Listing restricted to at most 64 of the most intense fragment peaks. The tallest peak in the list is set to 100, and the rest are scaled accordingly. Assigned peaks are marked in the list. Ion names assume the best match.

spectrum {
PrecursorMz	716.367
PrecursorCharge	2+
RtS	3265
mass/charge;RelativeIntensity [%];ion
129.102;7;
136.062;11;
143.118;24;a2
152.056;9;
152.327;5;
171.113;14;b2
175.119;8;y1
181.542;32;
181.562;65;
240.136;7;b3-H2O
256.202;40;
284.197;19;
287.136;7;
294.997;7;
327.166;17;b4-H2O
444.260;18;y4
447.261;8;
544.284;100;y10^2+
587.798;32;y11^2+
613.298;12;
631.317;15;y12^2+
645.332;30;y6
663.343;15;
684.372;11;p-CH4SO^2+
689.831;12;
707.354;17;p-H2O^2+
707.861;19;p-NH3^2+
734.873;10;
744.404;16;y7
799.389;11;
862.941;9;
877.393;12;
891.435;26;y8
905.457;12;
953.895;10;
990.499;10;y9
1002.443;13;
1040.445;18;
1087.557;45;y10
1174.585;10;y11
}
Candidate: VASSPVM[Oxidation]VSNPATR, 0.99
PTMs: oxidation on M7 | Formula: C59H102N18O21S | Share of listed intensity explained: 55% | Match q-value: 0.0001 | Source protein: Host cell factor 1 (Hcfc1, Q61191) | Organism: Mus musculus | Precursor neutral mass: 1430.719 Da | Residues whose order the peaks leave open: V1-A2, S9-N10, P11-T13

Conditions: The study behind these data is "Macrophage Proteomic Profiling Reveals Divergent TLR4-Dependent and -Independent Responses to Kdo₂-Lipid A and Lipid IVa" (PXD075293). The specimen is from Mus musculus. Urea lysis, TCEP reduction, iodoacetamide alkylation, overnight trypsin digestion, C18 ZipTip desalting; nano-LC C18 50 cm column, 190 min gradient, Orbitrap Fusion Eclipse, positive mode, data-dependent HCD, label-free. Conditions of this sample: strain: immortalized bone-marrow-derived macrophages (iBMDM); material: cells; genotype: wild type; treatment: Pam3CSK4 priming then transfected Kdo2-lipid A (double stimulation); time: 6 h priming then 24 h transfection. For digestion, trypsin was used. Ion dissociation was performed by HCD.